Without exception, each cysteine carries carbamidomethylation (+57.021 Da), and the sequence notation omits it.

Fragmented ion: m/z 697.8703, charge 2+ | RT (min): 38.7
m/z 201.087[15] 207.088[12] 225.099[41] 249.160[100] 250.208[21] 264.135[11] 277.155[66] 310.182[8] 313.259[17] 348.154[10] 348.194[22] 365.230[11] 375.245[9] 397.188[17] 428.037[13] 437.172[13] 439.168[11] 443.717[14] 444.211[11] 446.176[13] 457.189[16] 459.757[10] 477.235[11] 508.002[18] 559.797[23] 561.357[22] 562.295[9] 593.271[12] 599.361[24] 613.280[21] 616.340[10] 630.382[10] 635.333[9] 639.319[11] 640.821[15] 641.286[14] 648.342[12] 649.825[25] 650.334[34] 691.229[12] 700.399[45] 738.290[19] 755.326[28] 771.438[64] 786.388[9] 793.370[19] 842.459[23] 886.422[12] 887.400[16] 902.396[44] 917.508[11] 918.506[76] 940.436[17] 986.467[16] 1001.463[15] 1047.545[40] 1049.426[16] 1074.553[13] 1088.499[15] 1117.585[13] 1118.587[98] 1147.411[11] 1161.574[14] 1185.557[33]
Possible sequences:
  YLAEFATGNDR[Label:13C(6)]K[Label:2H(4)]	near certain, 99%
Chemical formula: C55[13C]6H89[2H]4N17O20 | Precursor mass error: +1.8 ppm | Share of listed intensity explained: 43% | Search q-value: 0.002 | From protein: 14-3-3 protein epsilon (YWHAE, P62258) | Location: 131-142 | Organism: Homo sapiens | Precursor neutral mass: 1393.726 Da | Residues whose order the peaks leave open: T7-D10, R11-K12
Marked peaks: 201.087 = int AE | 249.160 = a2 | 277.155 = b2 | 313.259 = y2 | 348.154 = int AEF | 348.194 = b3 | 459.757 = y8 2+ | 477.235 = b4 | 559.797 = y10 2+ | 616.340 = y11 2+ | 700.399 = y6 | 771.438 = y7 | 918.506 = y8 | 1047.545 = y9 | 1118.587 = y10

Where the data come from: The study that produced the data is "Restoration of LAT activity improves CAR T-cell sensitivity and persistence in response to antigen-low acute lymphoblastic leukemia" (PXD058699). Source organism: Homo sapiens. The sample: strain: Jurkat (CD22BBz CAR clone) co-incubated with NALM6; material: cells; time: 15 min co-incubation; extract: phosphopeptides (TiO2 and Fe-NTA enrichment); fraction: high pH fraction 6. Digested with trypsin. The peptide ions were fragmented by HCD; the mass spectrometer was Q Exactive HF-X.